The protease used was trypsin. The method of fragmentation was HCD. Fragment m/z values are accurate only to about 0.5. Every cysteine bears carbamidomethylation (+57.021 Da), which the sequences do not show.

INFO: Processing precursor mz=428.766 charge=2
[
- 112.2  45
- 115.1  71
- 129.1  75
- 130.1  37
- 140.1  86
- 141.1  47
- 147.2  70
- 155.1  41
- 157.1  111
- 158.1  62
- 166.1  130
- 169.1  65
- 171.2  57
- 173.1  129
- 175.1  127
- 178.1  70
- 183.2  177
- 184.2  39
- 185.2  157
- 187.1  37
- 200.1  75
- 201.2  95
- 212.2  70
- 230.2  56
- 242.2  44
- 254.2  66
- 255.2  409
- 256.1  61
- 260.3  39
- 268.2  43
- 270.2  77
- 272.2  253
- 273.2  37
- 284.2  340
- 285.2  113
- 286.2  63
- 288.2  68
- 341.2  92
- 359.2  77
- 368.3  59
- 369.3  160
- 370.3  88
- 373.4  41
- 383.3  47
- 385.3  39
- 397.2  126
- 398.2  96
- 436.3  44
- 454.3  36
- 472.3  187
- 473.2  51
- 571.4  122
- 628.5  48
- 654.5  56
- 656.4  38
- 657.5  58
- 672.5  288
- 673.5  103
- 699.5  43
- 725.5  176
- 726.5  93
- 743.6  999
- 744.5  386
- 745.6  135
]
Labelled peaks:
m/z 157.1: a2 or y1-H2O
m/z 175.1: y1
m/z 185.2: b2
m/z 272.2: y2-H2O
m/z 284.2: b3
m/z 383.3: b4
m/z 385.3: y3-H2O
m/z 436.3: b5-H2O
m/z 454.3: b5
m/z 672.5: y6
m/z 673.5: y6 isotope
m/z 725.5: y7-H2O
m/z 726.5: y7-H2O isotope
m/z 743.6: y7
m/z 744.5: y7 isotope
Best hit: LAVVALDR
Confidence: 0.95
Mods: none
Molecular formula: C38H69N11O11
Calculated mass: 855.5178 Da
Intensity explained: 44%
Cleavages seen: 6 of 7
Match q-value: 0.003
Precursor neutral mass: 855.517 Da
Residues whose order the peaks leave open: L6-D7